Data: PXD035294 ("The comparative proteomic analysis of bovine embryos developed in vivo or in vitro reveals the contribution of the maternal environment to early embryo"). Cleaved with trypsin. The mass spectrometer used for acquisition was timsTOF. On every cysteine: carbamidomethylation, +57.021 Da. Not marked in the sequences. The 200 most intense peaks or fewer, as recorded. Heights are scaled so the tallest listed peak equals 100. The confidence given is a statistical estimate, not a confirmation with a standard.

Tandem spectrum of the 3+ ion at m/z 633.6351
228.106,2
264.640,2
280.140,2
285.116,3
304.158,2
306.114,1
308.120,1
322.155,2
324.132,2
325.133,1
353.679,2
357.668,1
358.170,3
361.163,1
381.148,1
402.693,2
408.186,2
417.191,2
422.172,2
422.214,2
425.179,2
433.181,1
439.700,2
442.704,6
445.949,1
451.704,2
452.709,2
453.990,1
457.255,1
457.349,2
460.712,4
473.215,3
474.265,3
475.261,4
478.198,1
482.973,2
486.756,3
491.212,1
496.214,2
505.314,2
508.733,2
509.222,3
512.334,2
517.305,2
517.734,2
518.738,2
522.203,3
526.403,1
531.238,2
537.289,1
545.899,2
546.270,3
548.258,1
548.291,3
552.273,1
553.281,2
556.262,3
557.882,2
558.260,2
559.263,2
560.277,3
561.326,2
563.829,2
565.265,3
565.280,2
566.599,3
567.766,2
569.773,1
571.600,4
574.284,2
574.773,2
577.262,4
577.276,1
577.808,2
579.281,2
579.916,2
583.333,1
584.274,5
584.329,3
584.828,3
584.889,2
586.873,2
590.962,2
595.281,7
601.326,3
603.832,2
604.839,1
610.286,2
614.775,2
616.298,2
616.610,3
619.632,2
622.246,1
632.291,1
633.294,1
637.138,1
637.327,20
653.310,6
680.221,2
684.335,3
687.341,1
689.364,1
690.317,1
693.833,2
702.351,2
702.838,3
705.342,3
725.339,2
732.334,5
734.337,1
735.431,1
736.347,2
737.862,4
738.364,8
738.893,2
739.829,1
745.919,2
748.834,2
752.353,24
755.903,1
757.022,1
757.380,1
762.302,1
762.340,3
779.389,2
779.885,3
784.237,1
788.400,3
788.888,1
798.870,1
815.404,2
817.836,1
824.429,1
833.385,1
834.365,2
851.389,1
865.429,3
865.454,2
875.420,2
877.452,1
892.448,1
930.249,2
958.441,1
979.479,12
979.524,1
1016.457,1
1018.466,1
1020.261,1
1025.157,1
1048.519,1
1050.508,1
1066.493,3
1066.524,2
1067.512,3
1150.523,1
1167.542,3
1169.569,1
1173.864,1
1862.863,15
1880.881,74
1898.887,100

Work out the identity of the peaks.
y2 at 304.158, b3-H2O at 306.114, b3 at 324.132, b7-H2O(2+) at 357.668, b8-H2O(2+) at 408.186, b8(2+) at 417.191, b4 at 425.179, b9-H2O(2+) at 451.704, b9(2+) at 460.712, y4 at 474.265, b5-H2O at 478.198, b5 at 496.214, b10-H2O(2+) at 508.733, b10-NH3(2+) at 509.222, b10(2+) at 517.734, b11-H2O(2+) at 565.280, b11(2+) at 574.284, b6-H2O at 577.262, y10(2+) at 584.274, b6 at 595.281, y5 at 637.327, y12-NH3(2+) at 693.833, y12(2+) at 702.351, b7 at 732.334, y6-H2O at 734.337, y13(2+) at 737.862, b14-H2O(2+) at 739.829, b14(2+) at 748.834, y6 at 752.353, y14-H2O(2+) at 779.389, y14-NH3(2+) at 779.885, y14(2+) at 788.400, b8 at 833.385, y7 at 865.429, y8 at 979.479, b10-H2O at 1016.457, y9-H2O at 1048.519, y9 at 1066.524, y10-NH3 at 1150.523, y10 at 1167.542, prec at 1898.887

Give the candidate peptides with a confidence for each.
EGHTAVHTSNLDYAVER - 99%